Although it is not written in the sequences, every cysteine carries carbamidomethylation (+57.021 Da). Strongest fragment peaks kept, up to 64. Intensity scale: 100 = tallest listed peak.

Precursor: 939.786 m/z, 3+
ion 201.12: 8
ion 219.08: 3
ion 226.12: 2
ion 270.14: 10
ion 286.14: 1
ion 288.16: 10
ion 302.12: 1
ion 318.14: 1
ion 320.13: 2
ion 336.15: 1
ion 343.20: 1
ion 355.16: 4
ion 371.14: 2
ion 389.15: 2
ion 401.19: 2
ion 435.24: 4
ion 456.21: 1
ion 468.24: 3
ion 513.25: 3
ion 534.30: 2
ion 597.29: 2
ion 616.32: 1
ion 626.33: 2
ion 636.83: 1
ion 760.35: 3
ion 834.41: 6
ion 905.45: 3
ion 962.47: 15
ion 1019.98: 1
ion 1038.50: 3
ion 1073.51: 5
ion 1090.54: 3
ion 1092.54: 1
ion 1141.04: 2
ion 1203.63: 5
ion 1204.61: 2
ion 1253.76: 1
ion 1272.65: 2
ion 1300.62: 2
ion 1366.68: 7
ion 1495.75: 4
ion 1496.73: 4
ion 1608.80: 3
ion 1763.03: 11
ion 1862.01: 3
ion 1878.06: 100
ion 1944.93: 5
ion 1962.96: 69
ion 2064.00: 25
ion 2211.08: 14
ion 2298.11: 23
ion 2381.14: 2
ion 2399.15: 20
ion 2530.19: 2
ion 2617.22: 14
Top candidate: SISMTSFTPQEIEYLQGAGNEVCKK (prob. 99%)
PTMs: only the fixed ones
Elemental formula: C121H193N31O42S2
Bond coverage: 16 of 24
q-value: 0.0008
From protein: Arf-GAP domain-containing protein (NEMVEDRAFT_v1g92915, A7RTM9)
Species: Nematostella vectensis
Neutral mass: 2816.336 Da
Matched peaks:
- 201.12: b2
- 219.08: SM internal
- 226.12: PQ internal
- 270.14: b3-H2O
- 288.16: b3
- 302.12: SMT-H2O internal
- 318.14: TSF-H2O internal
- 320.13: SMT internal
- 336.15: TSF internal
- 355.16: PQE internal
- 371.14: EVC-H2O internal
- 389.15: EVC internal
- 401.19: b4-H2O
- 435.24: y3
- 456.21: TPQE internal
- 468.24: PQEI internal
- 534.30: y4
- 597.29: PQEIE internal
- 760.35: PQEIEY internal
- 834.41: y7
- 905.45: y8
- 962.47: y9
- 1073.51: y10-NH3
- 1090.54: y10
- 1141.04: y20-NH3 2+
- 1203.63: y11
- 1300.62: y23-NH3 2+
- 1366.68: y12
- 1608.80: y14
- 1944.93: y17-H2O
- 1962.96: y17
- 2064.00: y18
- 2211.08: y19
- 2298.11: y20
- 2381.14: y21-H2O
- 2399.15: y21
- 2530.19: y22
- 2617.22: y23

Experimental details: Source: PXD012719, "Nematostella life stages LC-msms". Taxonomy: Nematostella vectensis. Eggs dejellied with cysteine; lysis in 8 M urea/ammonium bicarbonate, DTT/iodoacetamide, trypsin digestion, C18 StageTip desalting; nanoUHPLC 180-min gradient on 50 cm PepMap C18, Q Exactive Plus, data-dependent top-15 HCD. The digestion used trypsin. Fragment m/z values are singly charged equivalents where a charge could be assigned, and as recorded otherwise.